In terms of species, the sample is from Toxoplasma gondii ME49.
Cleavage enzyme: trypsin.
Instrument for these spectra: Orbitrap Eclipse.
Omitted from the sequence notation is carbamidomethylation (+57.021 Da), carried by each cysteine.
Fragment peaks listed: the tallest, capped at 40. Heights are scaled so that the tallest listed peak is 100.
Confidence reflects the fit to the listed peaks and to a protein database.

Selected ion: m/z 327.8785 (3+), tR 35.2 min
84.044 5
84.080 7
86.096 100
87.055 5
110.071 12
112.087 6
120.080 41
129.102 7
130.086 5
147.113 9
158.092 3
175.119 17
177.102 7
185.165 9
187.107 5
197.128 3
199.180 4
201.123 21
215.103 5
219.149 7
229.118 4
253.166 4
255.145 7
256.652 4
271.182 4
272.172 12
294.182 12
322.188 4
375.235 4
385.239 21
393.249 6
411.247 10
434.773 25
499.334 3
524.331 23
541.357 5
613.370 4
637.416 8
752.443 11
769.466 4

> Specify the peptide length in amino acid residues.
Peptide length = 8 residues.

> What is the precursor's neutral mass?
980.614 Da; that is (m/z − 1.00728) times 3.

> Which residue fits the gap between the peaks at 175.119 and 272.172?
Gap: 97.053 | Match: proline (P) | Residue mass: 97.053

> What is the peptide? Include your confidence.
  IVDIIRPR [0.99]

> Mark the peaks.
[(86.096, "Imm-L/I"), (112.087, "Imm-R-NH3"), (158.092, "y1-NH3+"), (175.119, "y1+"), (185.165, "a2+"), (187.107, "int. VD-CO"), (201.123, "int. DI-CO"), (215.103, "int. VD"), (229.118, "int. DI"), (255.145, "y2-NH3+"), (271.182, "y4++"), (272.172, "y2+"), (385.239, "y6++"), (411.247, "y3-NH3+"), (434.773, "y7++"), (524.331, "y4-NH3+"), (541.357, "y4+"), (637.416, "y5-NH3+"), (752.443, "y6-NH3+"), (769.466, "y6+")]

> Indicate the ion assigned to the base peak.
m/z 86.096 is assigned as Imm-L/I, that is, the immonium ion of leucine or isoleucine.